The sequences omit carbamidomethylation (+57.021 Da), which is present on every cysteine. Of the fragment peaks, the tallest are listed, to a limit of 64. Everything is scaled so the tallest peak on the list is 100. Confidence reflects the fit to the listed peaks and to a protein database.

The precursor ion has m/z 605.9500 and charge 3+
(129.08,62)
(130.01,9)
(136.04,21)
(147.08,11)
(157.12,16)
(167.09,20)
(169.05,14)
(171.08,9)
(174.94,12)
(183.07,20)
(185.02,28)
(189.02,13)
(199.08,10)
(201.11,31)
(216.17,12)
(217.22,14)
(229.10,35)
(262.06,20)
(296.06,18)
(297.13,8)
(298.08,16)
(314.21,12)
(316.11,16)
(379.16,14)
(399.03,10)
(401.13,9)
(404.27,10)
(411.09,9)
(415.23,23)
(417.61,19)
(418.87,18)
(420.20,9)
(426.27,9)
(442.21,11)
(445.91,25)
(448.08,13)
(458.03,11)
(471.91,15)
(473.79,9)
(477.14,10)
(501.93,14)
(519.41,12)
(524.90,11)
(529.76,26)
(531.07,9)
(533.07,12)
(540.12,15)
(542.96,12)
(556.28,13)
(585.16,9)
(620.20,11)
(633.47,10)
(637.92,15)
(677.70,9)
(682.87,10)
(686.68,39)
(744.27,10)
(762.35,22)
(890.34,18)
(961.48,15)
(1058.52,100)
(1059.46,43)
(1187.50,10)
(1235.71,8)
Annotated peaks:
m/z 262.06: y2+ +SR
m/z 762.35: y6+
m/z 890.34: y7+ +K
m/z 445.91: y7++
m/z 961.48: y8+ +A
m/z 1058.52: y9+ +P
m/z 529.76: y9++
m/z 1187.50: y10+ +E
m/z 637.92: y11++ +S
m/z 686.68: y12++ +P
m/z 229.10: b2+ +LD
m/z 316.11: b3+ +S
m/z 157.12: y1-H2O+
m/z 744.27: y6-H2O+
m/z 298.08: b3-H2O+
m/z 201.11: a2+
m/z 1059.46: y9+ isotope
Candidates, best first:
#1 LDSEPSEPAKENQESR, probability 99%
PTMs: none
Calculated mass: 1814.8282 Da
Error: -0.0 ppm
Share of listed intensity explained: 41%
Cleavages seen: 10 of 15
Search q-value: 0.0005
Measured neutral mass: 1814.828 Da
Stretches of unproven order: L1-D2, E11-E14, S15-R16

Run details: The specimen is from Rattus norvegicus. Sample details: material: cortical neuron lysate; time: 7 days in vitro; extract: GST-14-3-3 epsilon pull-down. The protein sample was treated with trypsin for digestion. The measurements were made on Orbitrap Fusion. Fragment tolerance: 0.5 m/z.